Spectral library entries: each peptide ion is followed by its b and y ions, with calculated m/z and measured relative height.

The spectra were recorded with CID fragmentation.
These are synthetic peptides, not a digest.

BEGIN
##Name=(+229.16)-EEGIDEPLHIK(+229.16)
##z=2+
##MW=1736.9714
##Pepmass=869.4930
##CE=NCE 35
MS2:
359.213: 0.070 = b1
376.276: 0.220 = y1
488.255: 0.100 = b2
489.360: 0.160 = y2
545.277: 0.090 = b3
625.317: 0.050 = b9(2+)
626.419: 0.140 = y3
658.361: 0.090 = b4
681.859: 0.020 = b10(2+)
690.390: 0.030 = y10(2+)
739.503: 0.040 = y4
773.388: 0.730 = b5
836.556: 1.000 = y5
902.430: 0.240 = b6
965.598: 0.320 = y6
999.483: 0.030 = b7
1080.625: 0.080 = y7
1112.567: 0.100 = b8
1193.709: 0.040 = y8
1249.626: 0.150 = b9
1250.731: 0.160 = y9
1362.710: 0.100 = b10
1379.773: 0.050 = y10
END

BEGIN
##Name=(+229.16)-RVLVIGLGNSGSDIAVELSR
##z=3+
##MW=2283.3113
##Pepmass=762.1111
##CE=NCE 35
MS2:
243.174: 0.040 = b2(2+)
262.151: 0.030 = y2
299.716: 0.020 = b3(2+)
349.250: 0.070 = b4(2+)
375.235: 0.160 = y3
386.271: 0.030 = b1
405.792: 0.080 = b5(2+)
434.303: 0.150 = b6(2+)
485.340: 0.050 = b2
490.845: 0.280 = b7(2+)
504.278: 0.250 = y4
519.355: 0.290 = b8(2+)
567.293: 0.040 = y11(2+)
576.377: 0.490 = b9(2+)
598.424: 0.110 = b3
603.346: 0.290 = y5
619.893: 0.290 = b10(2+)
624.315: 0.040 = y12(2+)
648.404: 0.240 = b11(2+)
652.826: 0.040 = y13(2+)
674.383: 0.650 = y6
691.919: 0.170 = b12(2+)
697.492: 0.210 = b4
709.368: 0.120 = y14(2+)
737.878: 0.210 = y15(2+)
749.433: 1.000 = b13(2+)
787.467: 0.490 = y7
794.420: 0.090 = y16(2+)
805.975: 0.410 = b14(2+)
810.576: 0.160 = b5
841.494: 0.550 = b15(2+)
843.955: 0.060 = y17(2+)
867.598: 0.190 = b6
891.028: 0.140 = b16(2+)
900.497: 0.030 = y18(2+)
902.494: 0.250 = y8
955.549: 0.180 = b17(2+)
980.682: 0.170 = b7
989.526: 0.170 = y9
1012.091: 0.080 = b18(2+)
1037.703: 0.120 = b8
1046.548: 0.450 = y10
1055.607: 0.130 = b19(2+)
1133.580: 0.200 = y11
1151.746: 0.080 = b9
1238.778: 0.030 = b10
1247.623: 0.080 = y12
1304.644: 0.160 = y13
1382.832: 0.010 = b12
1417.728: 0.010 = y14
1474.750: 0.050 = y15
1497.859: 0.010 = b13
1587.834: 0.010 = y16
END

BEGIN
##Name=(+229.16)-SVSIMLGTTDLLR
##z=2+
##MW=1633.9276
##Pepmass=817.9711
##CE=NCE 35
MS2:
288.203: 0.020 = y2
317.202: 0.270 = b1
388.219: 0.130 = y7(2+)
401.287: 0.770 = y3
416.271: 0.350 = b2
444.761: 0.030 = y8(2+)
503.303: 0.590 = b3
510.281: 0.040 = y9(2+)
516.314: 0.060 = y4
616.387: 0.520 = b4
617.362: 0.210 = y5
659.874: 0.030 = y12(2+)
718.409: 0.090 = y6
747.427: 0.620 = b5
775.431: 0.560 = y7
860.511: 0.460 = b6
888.515: 0.380 = y8
917.533: 0.140 = b7
1018.580: 0.080 = b8
1019.555: 0.840 = y9
1119.628: 0.060 = b9
1132.639: 0.290 = y10
1219.672: 0.510 = y11
1234.655: 1.000 = b10
1318.740: 0.250 = y12
1347.739: 0.220 = b11
1460.823: 0.170 = b12
END

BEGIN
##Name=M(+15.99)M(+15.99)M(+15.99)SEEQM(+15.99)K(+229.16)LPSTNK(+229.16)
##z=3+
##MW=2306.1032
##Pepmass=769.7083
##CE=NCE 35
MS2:
295.078: 0.012 = b2
376.276: 0.059 = y1
388.229: 0.071 = y5(2+)
442.113: 0.024 = b3
444.771: 0.024 = y6(2+)
490.319: 0.071 = y2
529.146: 0.024 = b4
591.366: 0.094 = y3
623.400: 0.071 = y7(2+)
658.188: 0.035 = b5
678.398: 0.153 = y4
696.918: 0.082 = y8(2+)
710.295: 0.224 = b9(2+)
760.947: 0.141 = y9(2+)
775.451: 1.000 = y5
787.231: 0.035 = b6
815.363: 0.035 = b11(2+)
825.468: 0.106 = y10(2+)
858.879: 0.047 = b12(2+)
888.535: 0.082 = y6
889.990: 0.035 = y11(2+)
909.403: 0.035 = b13(2+)
915.289: 0.035 = b7
933.506: 0.106 = y12(2+)
966.425: 0.047 = b14(2+)
1007.023: 0.071 = y13(2+)
1062.325: 0.024 = b8
END

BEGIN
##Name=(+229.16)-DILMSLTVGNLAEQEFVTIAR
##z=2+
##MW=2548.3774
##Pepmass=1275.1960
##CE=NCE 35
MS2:
458.281: 0.200 = b2
460.288: 0.070 = y4
559.356: 0.040 = y5
571.365: 0.300 = b3
582.306: 0.030 = y10(2+)
702.406: 0.320 = b4
706.425: 0.120 = y6
773.915: 0.020 = y14(2+)
789.438: 0.330 = b5
835.467: 0.060 = y7
902.522: 0.280 = b6
924.497: 0.020 = y17(2+)
963.526: 0.210 = y8
1003.570: 0.290 = b7
1046.559: 0.020 = y19(2+)
1092.568: 0.160 = y9
1102.638: 0.130 = b8
1159.659: 0.140 = b9
1163.605: 0.280 = y10
1276.690: 0.010 = y11
1386.786: 0.170 = b11
1390.733: 0.170 = y12
1447.754: 1.000 = y13
1457.823: 0.110 = b12
1546.822: 0.340 = y14
1586.866: 0.110 = b13
1647.870: 0.570 = y15
1714.925: 0.050 = b14
1760.954: 0.180 = y16
1843.967: 0.050 = b15
1847.986: 0.320 = y17
1979.027: 0.150 = y18
1991.036: 0.020 = b16
END

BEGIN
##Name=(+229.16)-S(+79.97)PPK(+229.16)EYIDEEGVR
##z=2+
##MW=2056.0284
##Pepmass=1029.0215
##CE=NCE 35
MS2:
589.294: 0.020 = y5
830.941: 0.060 = y12(2+)
980.468: 1.000 = y8
1660.874: 0.030 = y12
END

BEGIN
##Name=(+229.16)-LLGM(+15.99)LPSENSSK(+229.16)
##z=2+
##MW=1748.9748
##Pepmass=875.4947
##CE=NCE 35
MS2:
343.254: 0.231 = b1
376.276: 0.179 = y1
456.338: 0.231 = b2
463.308: 0.128 = y2
489.259: 0.051 = y7(2+)
513.360: 0.154 = b3
550.340: 0.103 = y3
647.829: 0.051 = y10(2+)
660.395: 0.282 = b4
664.383: 0.256 = y4
773.479: 0.461 = b5
793.425: 0.077 = y5
880.457: 0.051 = y6
957.564: 0.051 = b7
977.510: 1.000 = y7
1086.607: 0.128 = b8
1090.594: 0.205 = y8
1200.650: 0.051 = b9
1237.630: 0.026 = y9
1294.651: 0.128 = y10
1374.714: 0.026 = b11
1407.735: 0.103 = y11
END

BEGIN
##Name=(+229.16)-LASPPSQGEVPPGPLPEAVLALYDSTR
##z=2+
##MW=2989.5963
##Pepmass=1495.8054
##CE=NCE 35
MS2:
501.323: 0.070 = b3
641.289: 0.010 = y5
754.373: 0.050 = y6
782.461: 0.010 = b6
825.410: 0.030 = y7
898.483: 0.110 = y17(2+)
910.520: 0.030 = b7
938.494: 0.050 = y8
1037.563: 0.020 = y9
1096.584: 0.040 = b9
1108.600: 0.060 = y10
1195.652: 0.080 = b10
1197.121: 0.640 = y23(2+)
1237.642: 0.010 = y11
1245.647: 0.100 = y24(2+)
1334.695: 0.180 = y12
1446.779: 0.030 = b13
1447.779: 0.030 = y13
1544.832: 0.070 = y14
1601.853: 0.410 = y15
1698.906: 0.110 = y16
1795.959: 1.000 = y17
1895.027: 0.100 = y18
END

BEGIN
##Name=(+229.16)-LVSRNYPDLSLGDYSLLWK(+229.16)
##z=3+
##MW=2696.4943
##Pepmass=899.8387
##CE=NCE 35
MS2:
343.254: 0.060 = b1
376.276: 0.160 = y1
394.765: 0.010 = y4(2+)
400.253: 0.030 = b5(2+)
442.323: 0.040 = b2
481.785: 0.040 = b6(2+)
529.355: 0.020 = b3
530.311: 0.020 = b7(2+)
562.355: 0.370 = y2
587.825: 0.490 = b8(2+)
644.367: 0.060 = b9(2+)
675.439: 0.250 = y3
685.456: 0.020 = b4
687.883: 0.090 = b10(2+)
744.425: 0.110 = b11(2+)
772.935: 0.040 = b12(2+)
788.523: 0.110 = y4
799.499: 0.030 = b5
830.449: 1.000 = b13(2+)
868.477: 0.080 = y13(2+)
875.555: 0.160 = y5
911.980: 0.140 = b14(2+)
955.497: 0.250 = b15(2+)
962.562: 0.070 = b6
1007.030: 0.010 = y15(2+)
1012.039: 0.290 = b16(2+)
1038.619: 0.310 = y6
1059.615: 0.010 = b7
1068.581: 0.370 = b17(2+)
1128.597: 0.040 = y17(2+)
1153.646: 0.050 = y7
1161.620: 0.080 = b18(2+)
1174.642: 0.060 = b8
1178.131: 0.030 = y18(2+)
1210.667: 0.090 = y8
1287.726: 0.030 = b9
1323.751: 0.030 = y9
1374.758: 0.020 = b10
1410.783: 0.030 = y10
1487.842: 0.010 = b11
1523.867: 0.120 = y11
1659.890: 0.010 = b13
1735.947: 0.010 = y13
END

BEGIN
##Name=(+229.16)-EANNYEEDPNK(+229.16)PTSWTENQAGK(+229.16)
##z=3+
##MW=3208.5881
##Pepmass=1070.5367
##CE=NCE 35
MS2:
376.276: 0.050 = y1
632.393: 0.025 = y4
658.336: 0.025 = b4
875.478: 0.050 = y6
881.936: 0.100 = b11(2+)
903.002: 0.075 = y12(2+)
950.442: 0.050 = b6
960.023: 0.025 = y13(2+)
976.526: 0.050 = y7
980.986: 0.025 = b13(2+)
1008.549: 1.000 = y14(2+)
1024.502: 0.125 = b14(2+)
1079.484: 0.025 = b7
1117.542: 0.025 = b15(2+)
1162.605: 0.025 = y8
1194.511: 0.450 = b8
1195.105: 0.175 = y17(2+)
1232.587: 0.025 = b17(2+)
1289.609: 0.025 = b18(2+)
1417.667: 0.050 = b21(2+)
1426.199: 0.050 = y21(2+)
1447.738: 0.125 = y11
END

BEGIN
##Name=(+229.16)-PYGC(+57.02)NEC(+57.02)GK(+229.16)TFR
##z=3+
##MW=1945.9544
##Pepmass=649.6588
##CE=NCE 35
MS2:
322.187: 0.050 = y2
419.261: 0.050 = y5(2+)
423.235: 0.060 = y3
490.286: 0.260 = b2
499.276: 1.000 = y6(2+)
547.308: 0.140 = b3
563.797: 0.180 = y7(2+)
620.819: 0.130 = y8(2+)
700.834: 0.080 = y9(2+)
707.338: 0.130 = b4
729.345: 0.300 = y10(2+)
762.871: 0.330 = b9(2+)
780.493: 0.010 = y4
810.877: 0.230 = y11(2+)
813.394: 0.110 = b10(2+)
821.381: 0.180 = b5
837.514: 0.080 = y5
886.929: 0.970 = b11(2+)
950.424: 0.420 = b6
997.545: 0.040 = y6
1110.455: 0.030 = b7
1126.588: 0.020 = y7
1457.683: 0.010 = y10
1620.746: 0.010 = y11
END

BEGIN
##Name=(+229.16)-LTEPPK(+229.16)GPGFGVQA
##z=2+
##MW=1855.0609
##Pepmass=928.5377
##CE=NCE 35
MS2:
343.254: 0.130 = b1
444.302: 0.150 = b2
545.316: 0.130 = y9(2+)
573.345: 0.630 = b3
591.368: 0.070 = b7(2+)
639.895: 0.020 = b8(2+)
642.369: 0.220 = y11(2+)
668.405: 0.080 = b9(2+)
670.397: 0.060 = b4
675.346: 0.070 = y7
706.890: 0.010 = y12(2+)
732.367: 0.100 = y8
741.940: 0.230 = b10(2+)
757.414: 0.040 = y13(2+)
767.450: 0.020 = b5
770.450: 0.420 = b11(2+)
819.985: 0.390 = b12(2+)
884.014: 0.370 = b13(2+)
1089.625: 0.060 = y9
1124.708: 0.130 = b6
1181.729: 0.110 = b7
1186.678: 0.110 = y10
1283.731: 1.000 = y11
1335.804: 0.010 = b9
1412.774: 0.030 = y12
1482.872: 0.020 = b10
1513.821: 0.120 = y13
1638.962: 0.010 = b12
END